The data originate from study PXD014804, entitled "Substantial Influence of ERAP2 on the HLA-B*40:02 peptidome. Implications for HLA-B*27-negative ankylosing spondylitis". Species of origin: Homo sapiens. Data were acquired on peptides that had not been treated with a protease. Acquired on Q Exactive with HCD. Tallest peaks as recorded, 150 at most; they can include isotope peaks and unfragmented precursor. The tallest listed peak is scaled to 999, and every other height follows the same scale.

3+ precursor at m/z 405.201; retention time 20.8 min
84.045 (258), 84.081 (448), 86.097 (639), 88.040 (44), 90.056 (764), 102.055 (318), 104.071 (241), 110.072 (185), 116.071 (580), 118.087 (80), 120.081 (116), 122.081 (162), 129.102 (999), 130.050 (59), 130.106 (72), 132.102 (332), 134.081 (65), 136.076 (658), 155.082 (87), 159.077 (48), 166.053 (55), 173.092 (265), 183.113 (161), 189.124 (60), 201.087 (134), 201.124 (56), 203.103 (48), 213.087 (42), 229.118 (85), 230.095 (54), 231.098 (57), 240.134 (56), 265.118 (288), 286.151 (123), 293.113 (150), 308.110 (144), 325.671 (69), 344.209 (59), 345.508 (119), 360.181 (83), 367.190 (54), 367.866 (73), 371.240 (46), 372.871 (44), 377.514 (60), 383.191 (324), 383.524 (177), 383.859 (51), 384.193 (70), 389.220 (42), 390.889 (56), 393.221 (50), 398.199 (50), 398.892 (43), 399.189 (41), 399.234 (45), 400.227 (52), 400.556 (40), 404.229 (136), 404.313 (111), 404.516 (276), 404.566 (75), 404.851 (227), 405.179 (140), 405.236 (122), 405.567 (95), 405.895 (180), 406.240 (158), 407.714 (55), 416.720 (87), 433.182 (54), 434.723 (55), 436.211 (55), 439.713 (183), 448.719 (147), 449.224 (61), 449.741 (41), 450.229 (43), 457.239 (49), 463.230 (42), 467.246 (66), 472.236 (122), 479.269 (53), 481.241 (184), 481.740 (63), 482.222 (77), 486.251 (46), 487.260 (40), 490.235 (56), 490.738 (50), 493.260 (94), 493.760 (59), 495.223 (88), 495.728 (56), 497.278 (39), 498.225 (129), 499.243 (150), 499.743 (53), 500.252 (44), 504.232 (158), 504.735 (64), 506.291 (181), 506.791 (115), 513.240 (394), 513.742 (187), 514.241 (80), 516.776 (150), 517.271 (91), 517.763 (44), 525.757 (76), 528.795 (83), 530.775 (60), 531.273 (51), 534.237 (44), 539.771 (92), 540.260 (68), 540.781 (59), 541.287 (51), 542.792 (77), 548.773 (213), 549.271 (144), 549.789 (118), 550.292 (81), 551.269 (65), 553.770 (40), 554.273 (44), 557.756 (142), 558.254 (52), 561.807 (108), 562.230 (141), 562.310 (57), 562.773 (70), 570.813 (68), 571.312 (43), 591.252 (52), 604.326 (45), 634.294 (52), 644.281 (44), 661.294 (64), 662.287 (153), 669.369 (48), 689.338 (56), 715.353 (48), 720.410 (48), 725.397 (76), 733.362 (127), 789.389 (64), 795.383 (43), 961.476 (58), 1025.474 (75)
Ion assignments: 84.045 (E-H2O immonium) | 84.081 (K-NH3 immonium) | 90.056 (y1+) | 102.055 (E immonium) | 136.076 (Y immonium) | 189.124 (y2+) | 265.118 (a2+) | 293.113 (b2+) | 398.199 (b6++) | 439.713 (b7-H2O++) | 448.719 (b7++) | 449.224 (b7++ iso1) | 472.236 (y5-H2O+) | 504.232 (b8-H2O++) | 504.735 (b8-H2O++ iso1) | 513.240 (b8++) | 513.742 (b8++ iso1) | 514.241 (b8++ iso2) | 553.770 (b9-H2O++) | 554.273 (b9-H2O++ iso1) | 562.773 (b9++) | 795.383 (b6+) | 961.476 (b8-CH4SO+) | 1025.474 (b8+)
ID: YEKRM(ox)ATEVA 99%
PTMs: oxidation on M5
Molecular formula: C51H84N14O18S
Intensity explained: 26%
Protein match: Small ribosomal subunit protein eS6 (RPS6, P62753)
Location: 28-37
Protein's organism: Homo sapiens
Measured neutral mass: 1212.581 Da